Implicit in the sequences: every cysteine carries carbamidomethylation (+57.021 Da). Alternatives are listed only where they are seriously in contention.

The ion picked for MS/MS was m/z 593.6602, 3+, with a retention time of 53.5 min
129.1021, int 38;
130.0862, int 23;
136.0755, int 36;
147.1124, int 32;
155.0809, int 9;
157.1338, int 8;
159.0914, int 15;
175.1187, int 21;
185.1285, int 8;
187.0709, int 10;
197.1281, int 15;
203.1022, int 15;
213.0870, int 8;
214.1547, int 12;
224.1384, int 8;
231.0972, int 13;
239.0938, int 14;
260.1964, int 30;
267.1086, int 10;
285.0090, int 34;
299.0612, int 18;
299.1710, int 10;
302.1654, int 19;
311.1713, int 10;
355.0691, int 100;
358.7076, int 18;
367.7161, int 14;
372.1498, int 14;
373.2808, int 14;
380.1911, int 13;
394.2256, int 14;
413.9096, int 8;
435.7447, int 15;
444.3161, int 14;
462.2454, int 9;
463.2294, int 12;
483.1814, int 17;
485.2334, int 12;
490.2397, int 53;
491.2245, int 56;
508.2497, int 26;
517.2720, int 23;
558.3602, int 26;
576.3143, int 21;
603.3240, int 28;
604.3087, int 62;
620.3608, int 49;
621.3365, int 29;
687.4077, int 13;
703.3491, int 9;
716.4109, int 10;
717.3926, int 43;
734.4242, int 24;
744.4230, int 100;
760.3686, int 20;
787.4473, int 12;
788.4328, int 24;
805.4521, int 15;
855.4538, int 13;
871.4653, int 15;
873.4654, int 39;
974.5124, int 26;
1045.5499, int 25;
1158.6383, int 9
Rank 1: QLEHILATEGENALLK [firm, 99%]
PTMs: none; Molecular formula: C78H131N21O26; Calculated monoisotopic mass: 1777.9574 Da; Intensity explained: 68%; Taxon: Moorella thermoacetica; Observed mass: 1777.959 Da; Residues the ladder does not order: Q1-H4
Peak annotations: {"129.1021": "y1-H2O", "130.0862": "y1-NH3", "147.1124": "y1", "157.1338": "internal-LA-CO", "185.1285": "internal-LA", "187.0709": "internal-EG", "203.1022": "internal-TE-CO", "213.0870": "internal-TE-H2O", "214.1547": "a2", "224.1384": "b2-H2O", "231.0972": "internal-TE", "260.1964": "y2", "267.1086": "internal-EH", "299.1710": "internal-NAL", "302.1654": "b5-H2O²⁺", "311.1713": "b5²⁺", "358.7076": "b6-H2O²⁺", "367.7161": "b6²⁺", "372.1498": "internal-GENA", "373.2808": "y3", "380.1911": "internal-LEH", "394.2256": "b7-H2O²⁺", "444.3161": "y4", "490.2397": "b4-H2O", "491.2245": "b4-NH3", "508.2497": "b4", "558.3602": "y5", "603.3240": "b5-H2O", "604.3087": "b5-NH3", "621.3365": "b5", "687.4077": "y6", "716.4109": "b6-H2O", "717.3926": "b6-NH3", "734.4242": "b6", "744.4230": "y7", "787.4473": "b7-H2O", "788.4328": "b7-NH3", "805.4521": "b7", "855.4538": "y8-H2O", "873.4654": "y8", "974.5124": "y9", "1045.5499": "y10", "1158.6383": "y11"}

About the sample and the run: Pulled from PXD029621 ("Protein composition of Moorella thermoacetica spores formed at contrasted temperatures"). The sample was taken from Moorella thermoacetica ATCC 39073. Sample details: strain: ATCC 39073; material: spores; treatment: sporulation at 55 °C; medium: meat liver agar; extract: total spore protein extract. Proteins were subjected to digestion with trypsin. Note that the data were acquired on Exactive Plus with HCD fragmentation.